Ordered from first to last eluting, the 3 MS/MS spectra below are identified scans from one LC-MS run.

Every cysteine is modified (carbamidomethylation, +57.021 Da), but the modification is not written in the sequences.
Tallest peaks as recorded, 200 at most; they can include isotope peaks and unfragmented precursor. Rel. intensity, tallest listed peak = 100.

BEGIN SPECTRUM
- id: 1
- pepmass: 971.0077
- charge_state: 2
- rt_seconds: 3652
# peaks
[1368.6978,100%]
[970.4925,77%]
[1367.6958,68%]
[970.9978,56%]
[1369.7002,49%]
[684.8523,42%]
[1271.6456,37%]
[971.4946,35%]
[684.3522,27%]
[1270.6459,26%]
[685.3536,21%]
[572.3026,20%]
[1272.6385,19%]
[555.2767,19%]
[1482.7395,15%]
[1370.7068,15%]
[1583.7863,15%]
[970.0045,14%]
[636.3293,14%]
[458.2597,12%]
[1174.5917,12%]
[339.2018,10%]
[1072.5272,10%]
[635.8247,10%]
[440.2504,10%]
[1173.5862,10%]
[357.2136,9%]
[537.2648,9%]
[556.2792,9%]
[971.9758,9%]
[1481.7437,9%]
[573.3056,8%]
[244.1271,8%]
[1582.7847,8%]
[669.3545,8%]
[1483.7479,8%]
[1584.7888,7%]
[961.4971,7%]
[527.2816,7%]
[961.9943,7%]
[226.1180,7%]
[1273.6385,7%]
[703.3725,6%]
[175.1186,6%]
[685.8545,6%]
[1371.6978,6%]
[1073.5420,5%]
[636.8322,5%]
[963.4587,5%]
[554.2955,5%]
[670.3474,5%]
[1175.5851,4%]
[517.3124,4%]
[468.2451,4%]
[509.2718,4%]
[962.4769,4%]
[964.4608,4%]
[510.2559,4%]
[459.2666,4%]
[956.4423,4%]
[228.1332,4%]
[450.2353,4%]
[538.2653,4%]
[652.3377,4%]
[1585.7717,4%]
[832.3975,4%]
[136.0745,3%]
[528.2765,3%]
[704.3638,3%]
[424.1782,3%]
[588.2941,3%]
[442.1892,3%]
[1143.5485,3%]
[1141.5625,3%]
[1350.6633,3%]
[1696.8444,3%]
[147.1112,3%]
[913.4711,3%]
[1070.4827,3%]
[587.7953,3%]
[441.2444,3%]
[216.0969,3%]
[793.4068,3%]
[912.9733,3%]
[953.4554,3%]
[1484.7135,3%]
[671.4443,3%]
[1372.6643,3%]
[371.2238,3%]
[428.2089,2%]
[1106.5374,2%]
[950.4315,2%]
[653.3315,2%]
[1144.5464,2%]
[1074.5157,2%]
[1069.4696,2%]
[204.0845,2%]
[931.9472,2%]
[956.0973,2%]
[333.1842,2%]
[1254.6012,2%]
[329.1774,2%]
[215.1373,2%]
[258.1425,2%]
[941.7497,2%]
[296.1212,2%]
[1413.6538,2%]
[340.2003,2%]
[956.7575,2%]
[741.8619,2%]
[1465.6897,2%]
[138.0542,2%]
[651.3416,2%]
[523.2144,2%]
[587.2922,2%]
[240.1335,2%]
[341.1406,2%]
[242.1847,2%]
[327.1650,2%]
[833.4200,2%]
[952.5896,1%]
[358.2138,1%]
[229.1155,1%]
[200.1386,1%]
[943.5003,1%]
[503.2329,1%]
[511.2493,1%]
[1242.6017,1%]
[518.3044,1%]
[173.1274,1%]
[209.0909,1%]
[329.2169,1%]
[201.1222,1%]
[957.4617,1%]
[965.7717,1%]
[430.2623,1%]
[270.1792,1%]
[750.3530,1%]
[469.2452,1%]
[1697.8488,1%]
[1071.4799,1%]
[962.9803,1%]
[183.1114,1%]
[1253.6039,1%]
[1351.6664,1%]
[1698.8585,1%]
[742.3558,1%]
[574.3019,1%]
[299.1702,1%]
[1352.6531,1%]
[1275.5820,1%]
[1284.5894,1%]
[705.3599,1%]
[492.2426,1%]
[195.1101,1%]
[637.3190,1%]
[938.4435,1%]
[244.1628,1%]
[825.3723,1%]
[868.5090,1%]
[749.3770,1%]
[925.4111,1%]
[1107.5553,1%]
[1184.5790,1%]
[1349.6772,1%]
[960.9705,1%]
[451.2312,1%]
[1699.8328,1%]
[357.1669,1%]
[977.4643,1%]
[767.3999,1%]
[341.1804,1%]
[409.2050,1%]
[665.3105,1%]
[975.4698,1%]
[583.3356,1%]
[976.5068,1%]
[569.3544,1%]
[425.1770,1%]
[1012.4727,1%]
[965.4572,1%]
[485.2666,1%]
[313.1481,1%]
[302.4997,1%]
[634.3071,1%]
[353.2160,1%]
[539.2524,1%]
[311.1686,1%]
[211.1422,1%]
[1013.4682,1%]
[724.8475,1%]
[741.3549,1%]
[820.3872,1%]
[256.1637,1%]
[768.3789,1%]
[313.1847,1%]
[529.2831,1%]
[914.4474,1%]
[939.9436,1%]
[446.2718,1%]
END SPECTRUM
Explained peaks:
- y1, 175.1186
- y3, 333.1842
- y4, 446.2718
- y5, 517.3124
- y7, 703.3725
- y9, 963.4587
- y11, 1173.5862
- y12, 1270.6459
- y12²⁺, 635.8247
- y13, 1367.6958
- y13²⁺, 684.3522
- y14, 1481.7437
- y15, 1582.7847
- b2, 244.1271
- b3, 357.2136
- b4, 458.2597
- b5, 572.3026
- b6, 669.3545
- b10²⁺, 554.2955
- y13-H2O, 1349.6772
- y13-NH3, 1350.6633
- b2-H2O, 226.1180
- b3-H2O, 339.2018
- b4-H2O, 440.2504
- b5-NH3, 555.2767
- b6-H2O, 651.3416
- b7-NH3, 749.3770
- a3, 329.2169
- a4, 430.2623
- prec²⁺, 970.0045
- internal PL, 211.1422
- internal LT, 215.1373
- internal TN, 216.0969
- internal KL, 242.1847
- internal ALA, 256.1637
- internal TNP, 313.1481
- b3+i, 358.2138
- b4+i, 459.2666
- b5-NH3+i, 556.2792
- b5+i, 573.3056
- y12²⁺+i, 636.3293
- y12²⁺+2i, 636.8322
- y13²⁺+i, 684.8523
- y13²⁺+2i, 685.3536
- y13²⁺+3i, 685.8545
- y9+i, 964.4608
- y9+2i, 965.4572
- y11+i, 1174.5917
- y11+2i, 1175.5851
- y12+i, 1271.6456
- y12+2i, 1272.6385
- y12+3i, 1273.6385
- y13-NH3+i, 1351.6664
- y13+i, 1368.6978
- y13+2i, 1369.7002
- y13+3i, 1370.7068
- y14+i, 1482.7395
- y14+2i, 1483.7479
- y15+i, 1583.7863
- y15+2i, 1584.7888
Proposed peptide: DKLTNPPPLMEGEALASR picked at isotope +2 - 99%
Order not shown by the fragments: D1-K2, P8-L9, G12-E13, A16-S17

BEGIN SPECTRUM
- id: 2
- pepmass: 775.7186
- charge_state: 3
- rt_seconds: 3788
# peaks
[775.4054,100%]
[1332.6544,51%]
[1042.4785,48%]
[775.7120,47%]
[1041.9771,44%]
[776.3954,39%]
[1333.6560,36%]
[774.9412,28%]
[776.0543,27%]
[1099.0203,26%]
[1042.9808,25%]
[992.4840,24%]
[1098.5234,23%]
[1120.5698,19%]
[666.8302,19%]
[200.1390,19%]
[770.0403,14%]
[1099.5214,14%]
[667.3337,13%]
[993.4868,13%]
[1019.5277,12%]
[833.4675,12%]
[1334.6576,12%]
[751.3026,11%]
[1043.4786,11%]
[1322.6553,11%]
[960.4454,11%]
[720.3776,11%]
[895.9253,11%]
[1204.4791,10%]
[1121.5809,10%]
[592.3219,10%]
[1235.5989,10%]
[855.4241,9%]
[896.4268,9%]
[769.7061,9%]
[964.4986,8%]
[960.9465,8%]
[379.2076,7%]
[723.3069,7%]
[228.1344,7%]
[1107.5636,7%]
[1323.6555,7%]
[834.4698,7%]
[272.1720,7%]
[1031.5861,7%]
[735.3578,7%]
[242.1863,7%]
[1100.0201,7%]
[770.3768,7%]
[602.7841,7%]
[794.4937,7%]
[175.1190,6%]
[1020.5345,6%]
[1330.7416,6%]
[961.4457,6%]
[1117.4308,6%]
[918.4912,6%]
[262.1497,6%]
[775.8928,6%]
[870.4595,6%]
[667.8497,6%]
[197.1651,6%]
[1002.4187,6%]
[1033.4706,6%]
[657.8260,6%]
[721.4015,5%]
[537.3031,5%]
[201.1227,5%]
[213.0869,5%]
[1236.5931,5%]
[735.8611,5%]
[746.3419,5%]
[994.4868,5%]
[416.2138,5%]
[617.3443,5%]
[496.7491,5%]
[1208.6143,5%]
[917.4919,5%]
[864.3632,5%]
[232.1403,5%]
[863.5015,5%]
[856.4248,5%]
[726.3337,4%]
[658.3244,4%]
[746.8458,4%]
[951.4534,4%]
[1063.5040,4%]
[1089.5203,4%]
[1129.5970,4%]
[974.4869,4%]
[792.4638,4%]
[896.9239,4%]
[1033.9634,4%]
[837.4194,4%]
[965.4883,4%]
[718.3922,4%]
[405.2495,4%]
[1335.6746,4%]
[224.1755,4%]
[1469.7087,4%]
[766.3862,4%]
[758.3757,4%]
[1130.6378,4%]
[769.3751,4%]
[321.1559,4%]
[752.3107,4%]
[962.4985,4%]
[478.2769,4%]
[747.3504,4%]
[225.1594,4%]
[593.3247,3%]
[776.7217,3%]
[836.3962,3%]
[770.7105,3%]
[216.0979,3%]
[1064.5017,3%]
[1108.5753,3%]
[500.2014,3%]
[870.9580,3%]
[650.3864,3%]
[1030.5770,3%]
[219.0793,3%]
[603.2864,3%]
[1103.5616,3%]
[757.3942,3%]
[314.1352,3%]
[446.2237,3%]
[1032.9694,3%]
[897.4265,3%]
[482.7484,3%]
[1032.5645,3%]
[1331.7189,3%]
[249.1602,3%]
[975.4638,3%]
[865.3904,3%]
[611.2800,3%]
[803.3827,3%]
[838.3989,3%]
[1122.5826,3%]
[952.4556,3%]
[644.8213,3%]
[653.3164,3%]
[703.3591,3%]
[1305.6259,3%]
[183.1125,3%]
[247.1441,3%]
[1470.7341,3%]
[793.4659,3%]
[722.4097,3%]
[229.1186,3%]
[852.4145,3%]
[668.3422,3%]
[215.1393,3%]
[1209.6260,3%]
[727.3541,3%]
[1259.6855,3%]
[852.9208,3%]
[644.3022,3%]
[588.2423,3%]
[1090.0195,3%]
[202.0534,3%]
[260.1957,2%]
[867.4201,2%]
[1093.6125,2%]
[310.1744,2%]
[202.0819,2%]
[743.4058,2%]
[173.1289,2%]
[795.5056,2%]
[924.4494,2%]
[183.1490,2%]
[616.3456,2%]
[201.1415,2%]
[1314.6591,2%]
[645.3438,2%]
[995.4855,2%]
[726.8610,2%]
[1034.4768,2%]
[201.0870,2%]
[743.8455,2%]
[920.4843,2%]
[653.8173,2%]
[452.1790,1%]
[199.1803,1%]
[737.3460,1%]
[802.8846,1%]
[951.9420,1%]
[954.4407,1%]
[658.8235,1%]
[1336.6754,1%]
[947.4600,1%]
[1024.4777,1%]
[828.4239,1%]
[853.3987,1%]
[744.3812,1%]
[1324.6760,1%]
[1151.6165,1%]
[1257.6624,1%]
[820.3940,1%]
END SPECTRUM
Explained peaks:
- y1, 175.1190
- y2, 232.1403
- y3, 379.2076
- y4, 478.2769
- y5, 592.3219
- y6, 720.3776
- y7, 833.4675
- y8, 962.4985
- y9, 1019.5277
- y10, 1120.5698
- y11, 1235.5989
- y12, 1332.6544
- y12²⁺, 666.8302
- y13, 1469.7087
- y13²⁺, 735.3578
- y15²⁺, 852.4145
- y16²⁺, 895.9253
- y17²⁺, 960.4454
- y18²⁺, 1041.9771
- y19²⁺, 1098.5234
- b2, 242.1863
- b3, 405.2495
- b7, 855.4241
- b8, 992.4840
- b8²⁺, 496.7491
- b10²⁺, 602.7841
- b13²⁺, 746.3419
- b14²⁺, 802.8846
- y6-NH3, 703.3591
- y12-H2O²⁺, 657.8260
- y17-NH3²⁺, 951.9420
- y18-H2O²⁺, 1032.9694
- y18-NH3²⁺, 1033.4706
- b2-H2O, 224.1755
- b2-NH3, 225.1594
- b7-H2O, 837.4194
- b7-NH3, 838.3989
- b8-NH3, 975.4638
- b11-H2O²⁺, 644.3022
- prec-H2O³⁺, 769.3751
- prec-NH3³⁺, 769.7061
- internal PD, 213.0869
- internal VF, 247.1441
- internal PDT, 314.1352
- internal PDTGE, 500.2014
- y5+i, 593.3247
- b10²⁺+i, 603.2864
- y12-H2O²⁺+i, 658.3244
- y12-H2O²⁺+2i, 658.8235
- y12²⁺+i, 667.3337
- y13²⁺+i, 735.8611
- b13²⁺+i, 746.8458
- b13²⁺+2i, 747.3504
- prec-NH3³⁺+i, 770.0403
- prec-NH3³⁺+2i, 770.3768
- prec-NH3³⁺+3i, 770.7105
- b14²⁺+i, 803.3827
- y7+i, 834.4698
- y15²⁺+i, 852.9208
- b7+i, 856.4248
- y16²⁺+i, 896.4268
- y16²⁺+2i, 896.9239
- y16²⁺+3i, 897.4265
- y17²⁺+i, 960.9465
- y17²⁺+2i, 961.4457
- b8+i, 993.4868
- b8+2i, 994.4868
- b8+3i, 995.4855
- y9+i, 1020.5345
- y18-NH3²⁺+i, 1033.9634
- y18²⁺+i, 1042.4785
- y18²⁺+2i, 1042.9808
- y18²⁺+3i, 1043.4786
- y19²⁺+i, 1099.0203
- y19²⁺+2i, 1099.5214
- y19²⁺+3i, 1100.0201
- y10+i, 1121.5809
- y10+2i, 1122.5826
- y11+i, 1236.5931
- y12+i, 1333.6560
- y12+2i, 1334.6576
Proposed peptide: KLYESSFHPDTGELQNVFGR picked at isotope +1 - 99%
Order not shown by the fragments: S6-F7

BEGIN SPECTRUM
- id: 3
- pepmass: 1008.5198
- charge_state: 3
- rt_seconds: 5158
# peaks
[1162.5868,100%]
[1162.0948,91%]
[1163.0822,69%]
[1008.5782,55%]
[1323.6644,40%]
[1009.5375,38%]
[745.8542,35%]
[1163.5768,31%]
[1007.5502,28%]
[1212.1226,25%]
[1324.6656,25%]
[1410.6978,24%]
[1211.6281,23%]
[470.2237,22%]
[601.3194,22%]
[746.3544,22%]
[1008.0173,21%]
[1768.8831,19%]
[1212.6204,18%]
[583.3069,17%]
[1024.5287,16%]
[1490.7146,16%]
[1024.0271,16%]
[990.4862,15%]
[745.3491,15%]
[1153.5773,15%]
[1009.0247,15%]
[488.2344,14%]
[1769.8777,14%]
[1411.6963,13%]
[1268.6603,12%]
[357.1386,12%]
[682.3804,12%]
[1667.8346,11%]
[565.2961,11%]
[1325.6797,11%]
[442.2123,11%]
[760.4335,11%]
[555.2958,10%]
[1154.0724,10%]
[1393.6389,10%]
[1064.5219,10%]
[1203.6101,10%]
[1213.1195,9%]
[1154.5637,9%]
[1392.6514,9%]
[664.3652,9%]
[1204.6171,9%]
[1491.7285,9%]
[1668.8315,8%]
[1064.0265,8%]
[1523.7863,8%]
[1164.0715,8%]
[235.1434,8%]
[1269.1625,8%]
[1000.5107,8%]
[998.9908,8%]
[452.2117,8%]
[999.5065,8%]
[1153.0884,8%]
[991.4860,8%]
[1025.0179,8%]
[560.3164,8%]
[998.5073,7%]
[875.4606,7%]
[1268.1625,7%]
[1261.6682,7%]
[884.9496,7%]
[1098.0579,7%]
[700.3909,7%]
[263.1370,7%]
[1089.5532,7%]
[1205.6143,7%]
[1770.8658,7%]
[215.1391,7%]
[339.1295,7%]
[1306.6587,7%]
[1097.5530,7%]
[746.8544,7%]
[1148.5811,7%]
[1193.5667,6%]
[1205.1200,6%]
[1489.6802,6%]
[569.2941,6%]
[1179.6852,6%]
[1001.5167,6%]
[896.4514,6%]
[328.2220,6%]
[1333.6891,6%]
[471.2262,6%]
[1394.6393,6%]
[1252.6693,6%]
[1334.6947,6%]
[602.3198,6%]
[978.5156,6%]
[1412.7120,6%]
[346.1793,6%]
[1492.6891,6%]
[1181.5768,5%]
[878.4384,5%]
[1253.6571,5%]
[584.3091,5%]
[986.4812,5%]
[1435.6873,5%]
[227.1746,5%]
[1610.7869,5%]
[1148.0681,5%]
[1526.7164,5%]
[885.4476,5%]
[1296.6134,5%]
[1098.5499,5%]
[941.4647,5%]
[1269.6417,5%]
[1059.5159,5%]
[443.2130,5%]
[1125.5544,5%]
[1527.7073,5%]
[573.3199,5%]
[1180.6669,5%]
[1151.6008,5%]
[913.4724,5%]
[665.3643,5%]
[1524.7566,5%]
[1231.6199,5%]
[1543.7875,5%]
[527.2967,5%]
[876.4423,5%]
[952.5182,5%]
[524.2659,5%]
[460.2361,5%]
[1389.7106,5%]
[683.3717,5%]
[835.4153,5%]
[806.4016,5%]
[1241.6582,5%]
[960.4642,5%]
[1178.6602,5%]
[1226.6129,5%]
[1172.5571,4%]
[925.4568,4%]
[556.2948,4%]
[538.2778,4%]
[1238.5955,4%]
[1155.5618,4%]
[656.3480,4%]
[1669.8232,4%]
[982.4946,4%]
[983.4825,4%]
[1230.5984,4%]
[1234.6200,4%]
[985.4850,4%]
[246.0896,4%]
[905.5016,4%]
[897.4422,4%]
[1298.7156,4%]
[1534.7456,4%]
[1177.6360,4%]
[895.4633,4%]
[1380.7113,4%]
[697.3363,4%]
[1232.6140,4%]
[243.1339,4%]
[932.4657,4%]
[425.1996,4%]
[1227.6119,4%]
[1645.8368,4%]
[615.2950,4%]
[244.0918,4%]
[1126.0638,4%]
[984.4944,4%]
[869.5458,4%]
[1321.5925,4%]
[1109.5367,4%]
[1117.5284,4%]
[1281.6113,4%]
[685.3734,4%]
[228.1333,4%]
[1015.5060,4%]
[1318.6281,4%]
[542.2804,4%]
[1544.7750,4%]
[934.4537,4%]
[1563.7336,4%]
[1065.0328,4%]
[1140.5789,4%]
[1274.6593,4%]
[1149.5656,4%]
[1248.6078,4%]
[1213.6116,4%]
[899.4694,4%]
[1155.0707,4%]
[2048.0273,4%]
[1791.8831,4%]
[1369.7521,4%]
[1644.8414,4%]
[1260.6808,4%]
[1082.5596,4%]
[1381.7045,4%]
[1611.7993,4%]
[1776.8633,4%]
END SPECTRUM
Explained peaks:
- y3, 346.1793
- y5, 560.3164
- y7, 760.4335
- y8, 875.4606
- y9, 990.4862
- y10, 1089.5532
- y11, 1226.6129
- y12, 1323.6644
- y13, 1410.6978
- y14, 1523.7863
- y16, 1667.8346
- y17, 1768.8831
- y17²⁺, 884.9496
- y19²⁺, 998.5073
- y20²⁺, 1064.0265
- y22²⁺, 1162.0948
- y23²⁺, 1211.6281
- y24²⁺, 1268.1625
- b5, 488.2344
- b6, 601.3194
- b7, 700.3909
- y13-NH3²⁺, 697.3363
- y17-NH3²⁺, 876.4423
- y22-H2O²⁺, 1153.0884
- y22-NH3²⁺, 1153.5773
- b4-H2O, 357.1386
- b5-H2O, 470.2237
- b6-H2O, 583.3069
- b7-H2O, 682.3804
- internal TL, 215.1391
- internal LL, 227.1746
- internal NI, 228.1333
- internal MN, 246.0896
- internal TLL, 328.2220
- internal PVMN, 442.2123
- internal PVMNI, 555.2958
- internal PVMNIT, 656.3480
- internal PVMN+i, 443.2130
- b5-H2O+i, 471.2262
- internal PVMNI+i, 556.2948
- b6-H2O+i, 584.3091
- b6+i, 602.3198
- y17²⁺+i, 885.4476
- y9+i, 991.4860
- y20²⁺+i, 1064.5219
- y20²⁺+2i, 1065.0328
- y22-NH3²⁺+i, 1154.0724
- y22²⁺+i, 1162.5868
- y22²⁺+2i, 1163.0822
- y22²⁺+3i, 1163.5768
- y23²⁺+i, 1212.1226
- y23²⁺+2i, 1212.6204
- y23²⁺+3i, 1213.1195
- y11+i, 1227.6119
- y24²⁺+i, 1268.6603
- y24²⁺+2i, 1269.1625
- y12+i, 1324.6656
- y12+2i, 1325.6797
- y13+i, 1411.6963
- y16+i, 1668.8315
- y16+2i, 1669.8232
- y17+i, 1769.8777
Proposed peptide: DGTTLLVPVMNITGSLSPHVDDTVTLNGR picked at isotope +1 - 99%
Order not shown by the fragments: D1-L5, P8-V9, N11-I12, G14-S15, T23-V24, T25-L26, N27-R29

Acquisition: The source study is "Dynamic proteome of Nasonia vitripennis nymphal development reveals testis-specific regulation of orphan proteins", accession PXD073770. The sample analysed here came from Nasonia vitripennis. The peptides result from digestion with trypsin. Spectra from Q Exactive HF.